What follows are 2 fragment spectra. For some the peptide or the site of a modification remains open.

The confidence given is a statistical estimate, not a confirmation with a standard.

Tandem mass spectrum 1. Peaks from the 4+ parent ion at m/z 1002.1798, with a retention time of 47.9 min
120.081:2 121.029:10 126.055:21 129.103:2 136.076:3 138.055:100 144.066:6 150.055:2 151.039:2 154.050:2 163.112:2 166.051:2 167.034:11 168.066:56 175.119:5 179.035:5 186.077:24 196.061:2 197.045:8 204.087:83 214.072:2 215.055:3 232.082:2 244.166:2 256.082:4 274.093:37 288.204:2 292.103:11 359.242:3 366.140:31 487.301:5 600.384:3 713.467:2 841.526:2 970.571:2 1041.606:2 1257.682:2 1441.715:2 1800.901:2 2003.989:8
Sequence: AEN[Glycan:HexNAc4Hex5NeuAc2]QTSEAEQLIQAIR (prob. 0.90)
PTMs: an N-glycan of composition HexNAc4Hex5NeuAc2 on N3 | Elemental formula: C158H261N29O90 | Monoisotopic mass: 4004.6738 Da | Precursor mass error: +4.1 ppm | Intensity explained: 81% | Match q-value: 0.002 | Protein match: Fibrinogen gamma chain (FGG, F6W2Y1)
Peak labels:
y1: 175.119
y2: 288.204
y3: 359.242
y4: 487.301
y5: 600.384
y6: 713.467
y7: 841.526
y8: 970.571
y9: 1041.606
y11: 1257.682
HexNAc fragment: 138.055
HexNAc fragment: 144.066
HexNAc-2H2O: 168.066
HexNAc-H2O: 186.077
HexNAc: 204.087
NeuAc-H2O: 274.093
NeuAc: 292.103
HexHexNAc: 366.140
Y0: 1800.901
Y1: 2003.989

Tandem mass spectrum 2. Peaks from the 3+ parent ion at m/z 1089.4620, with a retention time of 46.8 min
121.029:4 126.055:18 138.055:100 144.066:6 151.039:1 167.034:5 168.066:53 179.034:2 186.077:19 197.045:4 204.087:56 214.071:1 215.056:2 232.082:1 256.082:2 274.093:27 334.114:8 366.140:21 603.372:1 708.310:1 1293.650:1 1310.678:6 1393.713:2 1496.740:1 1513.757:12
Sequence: none found

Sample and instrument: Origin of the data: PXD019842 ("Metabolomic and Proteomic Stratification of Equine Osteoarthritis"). Organism: Equus caballus. For digestion, trypsin was used. The experiment used Q Exactive as its mass spectrometer.